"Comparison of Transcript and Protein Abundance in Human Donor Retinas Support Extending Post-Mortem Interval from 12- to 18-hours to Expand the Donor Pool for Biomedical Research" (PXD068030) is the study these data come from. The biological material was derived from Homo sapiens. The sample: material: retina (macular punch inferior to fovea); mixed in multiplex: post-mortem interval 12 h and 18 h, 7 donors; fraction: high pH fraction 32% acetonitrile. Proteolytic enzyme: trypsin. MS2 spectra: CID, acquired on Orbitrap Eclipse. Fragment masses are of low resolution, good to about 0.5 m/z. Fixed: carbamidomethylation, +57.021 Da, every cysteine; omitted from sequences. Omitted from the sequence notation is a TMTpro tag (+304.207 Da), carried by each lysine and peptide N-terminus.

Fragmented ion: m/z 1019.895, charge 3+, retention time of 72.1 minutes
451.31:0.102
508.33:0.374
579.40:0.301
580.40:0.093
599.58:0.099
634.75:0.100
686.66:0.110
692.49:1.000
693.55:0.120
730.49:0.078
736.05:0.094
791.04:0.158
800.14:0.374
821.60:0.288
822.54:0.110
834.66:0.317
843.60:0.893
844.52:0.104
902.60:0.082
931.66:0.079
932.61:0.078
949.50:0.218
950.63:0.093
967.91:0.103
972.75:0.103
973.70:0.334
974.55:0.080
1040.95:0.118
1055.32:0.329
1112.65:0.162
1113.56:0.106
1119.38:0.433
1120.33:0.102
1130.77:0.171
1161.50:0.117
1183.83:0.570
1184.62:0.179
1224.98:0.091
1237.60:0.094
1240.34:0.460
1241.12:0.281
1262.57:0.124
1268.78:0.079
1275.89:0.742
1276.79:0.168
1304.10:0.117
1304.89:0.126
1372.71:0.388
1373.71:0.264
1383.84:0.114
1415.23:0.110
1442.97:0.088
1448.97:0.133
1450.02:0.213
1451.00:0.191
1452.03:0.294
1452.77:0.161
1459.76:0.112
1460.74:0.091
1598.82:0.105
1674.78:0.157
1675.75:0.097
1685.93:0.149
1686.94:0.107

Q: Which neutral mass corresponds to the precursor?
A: First m/z − 1.00728, then × 3: 3056.663 Da.

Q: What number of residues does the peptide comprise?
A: 19 residues in total.

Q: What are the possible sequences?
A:
  FKAELADSQSPYYQELAGK, very high

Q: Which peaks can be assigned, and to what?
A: y1+ (451.31), y2+ (508.33), y3+ (579.40), y4+ (692.49), y5+ (821.60), y6+ (949.50), y7+ (1112.65), y9+ (1372.71), y10+ (1459.76), y10++ (730.49), y12+ (1674.78), b5++ (599.58), b6+ (1268.78), b7+ (1383.84), b8++ (736.05), b9+ (1598.82), b9++ (800.14), b10+ (1685.93), b10++ (843.60), b12++ (973.70), b13++ (1055.32), b14++ (1119.38), b15++ (1183.83), b16++ (1240.34), b17++ (1275.89), y6-H2O+ (931.66), b8-H2O+ (1452.77), b9-H2O++ (791.04), b10-H2O++ (834.66), b18++ or y18++ (1304.10), y3+ 13C (580.40), y4+ 13C (693.55), y5+ 13C (822.54), y6+ 13C (950.63), y7+ 13C (1113.56), y9+ 13C (1373.71), y10+ 13C (1460.74), y12+ 13C (1675.75), b10+ 13C (1686.94)

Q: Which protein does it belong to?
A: Interphotoreceptor matrix proteoglycan 1 (IMPG1, Q17R60), residues 247 to 265.

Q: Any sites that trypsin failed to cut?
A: 1 left uncut: after K2.

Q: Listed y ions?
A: y1, y2, y3, y4, y5, y6, y7, y9, y10 and y12.